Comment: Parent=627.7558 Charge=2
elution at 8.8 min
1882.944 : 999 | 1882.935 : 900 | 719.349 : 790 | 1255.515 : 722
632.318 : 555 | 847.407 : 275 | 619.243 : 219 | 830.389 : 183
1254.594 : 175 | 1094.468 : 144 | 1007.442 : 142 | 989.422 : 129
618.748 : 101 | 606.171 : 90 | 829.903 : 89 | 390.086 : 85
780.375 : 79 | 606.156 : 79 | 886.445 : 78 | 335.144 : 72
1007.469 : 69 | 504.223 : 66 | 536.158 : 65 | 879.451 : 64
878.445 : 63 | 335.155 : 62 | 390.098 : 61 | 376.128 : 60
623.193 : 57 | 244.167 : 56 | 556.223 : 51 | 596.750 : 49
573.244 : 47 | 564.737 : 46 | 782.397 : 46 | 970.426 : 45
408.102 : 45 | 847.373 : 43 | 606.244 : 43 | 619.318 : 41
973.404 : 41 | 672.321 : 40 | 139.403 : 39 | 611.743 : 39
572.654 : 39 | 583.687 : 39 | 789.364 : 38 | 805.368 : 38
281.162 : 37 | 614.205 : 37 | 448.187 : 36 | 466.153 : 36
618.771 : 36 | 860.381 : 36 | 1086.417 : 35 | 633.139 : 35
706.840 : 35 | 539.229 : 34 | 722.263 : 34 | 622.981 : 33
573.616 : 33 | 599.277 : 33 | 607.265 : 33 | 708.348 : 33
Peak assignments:
  376.128 internal SC[Carbamidomethyl]Q
  390.086 b3-18
  408.102 b3
  504.223 y8^2
  536.158 b4
  539.229 y9-17^2
  606.171 b5-17
  618.748 precursor-18^2
  619.243 precursor-17^2
  623.193 b5
  632.318 y5
  719.349 y6
  830.389 y7-17
  847.407 y7
  989.422 y8-18
  1007.442 y8
  1094.468 y9
Match: C[Carbamidomethyl]SC[Carbamidomethyl]QSPTVC[Carbamidomethyl]R
Match confidence: firm
Mods: carbamidomethylation on C1, carbamidomethylation on C3 and carbamidomethylation on C9; Formula: C46H79N17O18S3; Precursor mass error: +1.5 ppm; Precursor neutral mass: 1253.497 Da; Order taken from the database: P6-R10

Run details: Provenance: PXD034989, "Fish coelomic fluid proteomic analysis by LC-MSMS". The study characterises the proteome of rainbow trout coelomic fluid and looks for proteins that explain why salmonid eggs stay viable after ovulation. Coelomic fluid from three salmonid species was compared with ovarian fluid from non-salmonid fishes. Rainbow trout coelomic fluid was also fractionated by gel filtration and anion exchange, and the fractions that preserved egg viability were analysed. Experimental condition: organism: Oncorhynchus mykiss. The proteins underwent trypsin digestion. Mass spectrometer used: timsTOF Pro.